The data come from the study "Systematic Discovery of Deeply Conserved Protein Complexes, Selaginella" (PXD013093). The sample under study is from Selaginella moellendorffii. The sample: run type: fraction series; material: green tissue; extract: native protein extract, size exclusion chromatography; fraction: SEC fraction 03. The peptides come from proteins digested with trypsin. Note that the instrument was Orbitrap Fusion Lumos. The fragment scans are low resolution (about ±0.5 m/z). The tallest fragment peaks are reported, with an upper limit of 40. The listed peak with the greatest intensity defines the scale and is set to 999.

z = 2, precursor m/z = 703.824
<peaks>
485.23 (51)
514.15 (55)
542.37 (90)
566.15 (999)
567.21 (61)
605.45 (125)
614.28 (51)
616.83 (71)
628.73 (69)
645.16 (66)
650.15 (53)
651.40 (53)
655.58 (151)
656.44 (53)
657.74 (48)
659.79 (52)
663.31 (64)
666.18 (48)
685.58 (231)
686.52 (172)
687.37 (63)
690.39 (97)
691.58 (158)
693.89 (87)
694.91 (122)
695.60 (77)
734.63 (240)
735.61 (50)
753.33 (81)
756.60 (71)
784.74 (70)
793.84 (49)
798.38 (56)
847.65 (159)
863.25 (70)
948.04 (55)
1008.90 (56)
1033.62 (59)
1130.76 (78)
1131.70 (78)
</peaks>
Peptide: EFPWLEEWDR, firm
Formula: C67H87N15O19; Explained intensity: 49%; Bonds covered: 5 of 9; Species: Selaginella moellendorffii; Observed mass: 1405.633 Da; Order not fixed by the main ion series: E1-F2, E7-R10
Assignments: 566.15 is y8 2+, 734.63 is y5, 847.65 is y6, 655.58 is b5-H2O, 605.45 is y4, 694.91 is precursor-H2O 2+, 542.37 is b4-H2O, 1130.76 is y8, 1033.62 is y7, 656.44 is b5-H2O isotope, 735.61 is y5 isotope